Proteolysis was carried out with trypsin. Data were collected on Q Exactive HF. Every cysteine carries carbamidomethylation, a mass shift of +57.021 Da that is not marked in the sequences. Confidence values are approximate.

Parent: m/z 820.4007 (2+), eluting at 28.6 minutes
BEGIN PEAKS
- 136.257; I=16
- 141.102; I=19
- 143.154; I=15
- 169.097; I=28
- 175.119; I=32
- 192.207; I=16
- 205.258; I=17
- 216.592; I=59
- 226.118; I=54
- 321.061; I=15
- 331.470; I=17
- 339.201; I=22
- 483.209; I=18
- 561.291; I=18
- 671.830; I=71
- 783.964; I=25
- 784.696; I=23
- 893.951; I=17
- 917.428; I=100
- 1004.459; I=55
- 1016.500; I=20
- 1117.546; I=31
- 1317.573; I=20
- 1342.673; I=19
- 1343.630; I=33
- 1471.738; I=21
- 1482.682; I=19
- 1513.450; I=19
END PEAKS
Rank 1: APEPQLSPGSDASEVR, probability 0.90
PTMs: none
Bond coverage: 7 of 15
Precursor neutral mass: 1638.787 Da
Order taken from the database: A1-P2, P4-Q5, P8-D11, A12-V15
Fragment annotation: a2 (141.10), b2 (169.10), y1 (175.12), internal-PQ (226.12), internal-PQL (339.20), y5 (561.29), y13++ (671.83), y9 (917.43), y10 (1004.46), y11 (1117.55), y13 (1342.67)